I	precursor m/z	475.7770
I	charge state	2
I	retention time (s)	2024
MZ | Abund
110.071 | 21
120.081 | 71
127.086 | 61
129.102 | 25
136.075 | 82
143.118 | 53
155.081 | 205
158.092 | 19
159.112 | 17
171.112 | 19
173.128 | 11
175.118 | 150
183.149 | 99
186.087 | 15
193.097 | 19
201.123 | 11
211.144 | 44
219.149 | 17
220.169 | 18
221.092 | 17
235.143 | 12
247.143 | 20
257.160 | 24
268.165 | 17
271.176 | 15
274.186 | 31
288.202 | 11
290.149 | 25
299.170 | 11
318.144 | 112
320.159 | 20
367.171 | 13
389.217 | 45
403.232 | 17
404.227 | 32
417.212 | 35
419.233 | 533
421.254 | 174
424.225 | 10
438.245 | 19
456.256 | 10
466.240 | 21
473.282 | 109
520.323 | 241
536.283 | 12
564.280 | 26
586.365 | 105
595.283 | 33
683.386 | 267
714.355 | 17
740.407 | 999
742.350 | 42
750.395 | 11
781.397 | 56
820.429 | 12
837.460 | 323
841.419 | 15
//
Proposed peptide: IPGYVFVR (confident)
Modified residues: none | Bonds covered: 7 of 7
Interpreted peaks: 120.081 (imm. F), 127.086 (PG-CO internal), 136.075 (imm. Y), 155.081 (PG internal), 158.092 (y1-NH3+), 175.118 (y1+), 183.149 (a2+), 193.097 (GY-CO internal), 211.144 (b2+), 219.149 (VF-CO internal), 221.092 (GY internal), 247.143 (VF internal), 257.160 (y2-NH3+), 268.165 (b3+), 274.186 (y2+), 318.144 (PGY internal), 320.159 (GYV internal), 404.227 (y3-NH3+), 417.212 (PGYV internal), 419.233 (y7++), 421.254 (y3+), 520.323 (y4+), 564.280 (PGYVF internal), 683.386 (y5+), 740.407 (y6+), 820.429 (y7-NH3+), 837.460 (y7+)
Looks chimeric with: AGTHVEFVLGQIR/3 at m/z 476.26, with 288.202 (y2+), 367.171 (b4+), 466.240 (b5+), 473.282 (y4+), 586.365 (y5+), 595.283 (b6+), 742.350 (b7+), 841.419 (b8+)

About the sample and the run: Recorded for this sample: organism: Homo sapiens; material: ancient dental calculus; protein fraction: insoluble (GuHCl). Proteins were subjected to digestion with trypsin.